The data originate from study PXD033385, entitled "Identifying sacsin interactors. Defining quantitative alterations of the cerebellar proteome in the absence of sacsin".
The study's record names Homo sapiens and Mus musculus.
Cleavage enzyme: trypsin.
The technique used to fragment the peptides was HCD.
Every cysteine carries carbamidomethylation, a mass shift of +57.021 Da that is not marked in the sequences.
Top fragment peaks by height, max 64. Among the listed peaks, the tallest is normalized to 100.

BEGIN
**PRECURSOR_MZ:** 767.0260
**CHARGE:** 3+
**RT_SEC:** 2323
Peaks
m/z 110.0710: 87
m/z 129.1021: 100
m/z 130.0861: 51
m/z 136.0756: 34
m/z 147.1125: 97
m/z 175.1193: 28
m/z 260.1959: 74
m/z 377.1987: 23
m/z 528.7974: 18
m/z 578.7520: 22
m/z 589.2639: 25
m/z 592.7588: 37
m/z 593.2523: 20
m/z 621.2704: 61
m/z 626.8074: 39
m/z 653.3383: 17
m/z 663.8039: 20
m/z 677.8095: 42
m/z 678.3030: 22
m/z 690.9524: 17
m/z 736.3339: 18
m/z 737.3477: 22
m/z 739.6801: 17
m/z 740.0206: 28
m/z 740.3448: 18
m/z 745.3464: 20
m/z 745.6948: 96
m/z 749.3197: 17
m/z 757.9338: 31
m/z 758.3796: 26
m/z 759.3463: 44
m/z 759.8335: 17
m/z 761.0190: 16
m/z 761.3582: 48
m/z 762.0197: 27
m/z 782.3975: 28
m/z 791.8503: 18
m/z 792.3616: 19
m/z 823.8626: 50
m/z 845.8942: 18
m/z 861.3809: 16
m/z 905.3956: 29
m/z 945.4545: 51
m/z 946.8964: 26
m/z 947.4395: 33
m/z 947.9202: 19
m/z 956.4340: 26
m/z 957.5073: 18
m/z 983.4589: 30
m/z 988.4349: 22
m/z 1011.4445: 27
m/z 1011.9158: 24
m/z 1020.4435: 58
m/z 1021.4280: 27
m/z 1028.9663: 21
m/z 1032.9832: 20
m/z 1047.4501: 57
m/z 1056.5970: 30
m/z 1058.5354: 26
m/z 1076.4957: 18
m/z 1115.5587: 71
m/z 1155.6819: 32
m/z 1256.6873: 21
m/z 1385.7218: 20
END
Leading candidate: M[Oxidation]SGNGRELGEHGLYEYTELK
Confidence in the match: 99%
Chemical formula: C98H151N27O35S
Theoretical neutral mass: 2298.0587 Da
Precursor error: -1.1 ppm
Matched intensity: 59%
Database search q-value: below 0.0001
Neutral mass: 2298.056 Da
Identified fragments:
110.0710,immonium H
129.1021,y1-H2O
130.0861,y1-NH3
136.0756,immonium Y
147.1125,y1
260.1959,y2
592.7588,b11^2
621.2704,b12^2
626.8074,y10^2
677.8095,b13^2
745.6948,p-CH4SO^3
759.3463,b14^2
761.0190,p-H2O^3
761.3582,p-NH3^3
782.3975,y6
823.8626,b15^2
861.3809,b8
905.3956,b16^2
945.4545,y7
1011.4445,b18-H2O^2
1011.9158,b18-NH3^2
1020.4435,b18^2
1047.4501,b10
1058.5354,y8
1115.5587,y9